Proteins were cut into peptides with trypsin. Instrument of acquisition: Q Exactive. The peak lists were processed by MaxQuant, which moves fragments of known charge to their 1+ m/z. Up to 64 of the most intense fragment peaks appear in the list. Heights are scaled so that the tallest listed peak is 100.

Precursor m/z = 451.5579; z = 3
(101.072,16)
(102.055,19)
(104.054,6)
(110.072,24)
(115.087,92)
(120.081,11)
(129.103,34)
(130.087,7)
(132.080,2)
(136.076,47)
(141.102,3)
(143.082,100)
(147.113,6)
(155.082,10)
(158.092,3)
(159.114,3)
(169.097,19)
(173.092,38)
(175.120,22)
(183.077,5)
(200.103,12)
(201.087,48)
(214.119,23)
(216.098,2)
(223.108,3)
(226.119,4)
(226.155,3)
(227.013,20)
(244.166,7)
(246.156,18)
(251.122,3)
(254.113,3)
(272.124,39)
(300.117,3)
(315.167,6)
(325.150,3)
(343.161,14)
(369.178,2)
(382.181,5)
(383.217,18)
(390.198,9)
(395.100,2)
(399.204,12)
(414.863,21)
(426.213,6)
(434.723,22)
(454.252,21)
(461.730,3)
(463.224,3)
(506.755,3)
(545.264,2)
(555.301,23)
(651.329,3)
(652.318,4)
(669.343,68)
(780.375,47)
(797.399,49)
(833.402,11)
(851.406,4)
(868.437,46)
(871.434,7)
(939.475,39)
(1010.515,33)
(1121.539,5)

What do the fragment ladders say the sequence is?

Precursor: m/z 451.5579; charge: 3+; neutral mass: 1351.652 Da.

y series, C-terminal end first, starting from the mass of water plus a proton (19.018):
y1 175.120: +156.102 = R
y2 246.156: +71.036 = A
y3 383.217: +137.061 = H
y4 454.252: +71.035 = A
y5 555.301: +101.049 = T
y6 669.343: +114.042 = N
y7 797.399: +128.056 = Q
y8 868.437: +71.038 = A
y9 939.475: +71.038 = A
y10 1010.515: +71.040 = A
The last y ion falls 342.14 short of MH+, which corresponds to a stretch of undetermined residues

The b-ion series, read from the N-terminus, with a start of 1.007 (one proton):
b2 143.082: +142.075 = maybe A + A
b3 214.119: +71.037 = A
b4 343.161: +129.042 = E

The steps fix <142.075>AEAAAQNTAHAR, where a mass stands for residues that they leave open.

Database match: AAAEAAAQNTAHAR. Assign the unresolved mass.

142.075 Da is AA, whose residues add up to 142.074.
Total: 1351.659 Da calculated, 1351.652 Da from the precursor.

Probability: 0.90
Assigned peaks:
101.072 → Imm-Q
102.055 → Imm-E
110.072 → Imm-H
115.087 → a2
143.082 → b2
155.082 → internal-TA-H2O
158.092 → y1-NH3
173.092 → internal-TA
175.120 → y1
183.077 → internal-AE-H2O
200.103 → internal-AQ
201.087 → internal-AE
214.119 → b3
216.098 → internal-NT
246.156 → y2
254.113 → internal-AAE-H2O
272.124 → internal-AAE
315.167 → a4
325.150 → b4-H2O
343.161 → b4
383.217 → y3
390.198 → y7-H2O++
399.204 → y7++
426.213 → y8-NH3++
434.723 → y8++
454.252 → y4
461.730 → y9-NH3++
555.301 → y5
651.329 → y6-H2O
652.318 → y6-NH3
669.343 → y6
797.399 → y7
851.406 → y8-NH3
868.437 → y8
939.475 → y9
1010.515 → y10
1121.539 → y11-H2O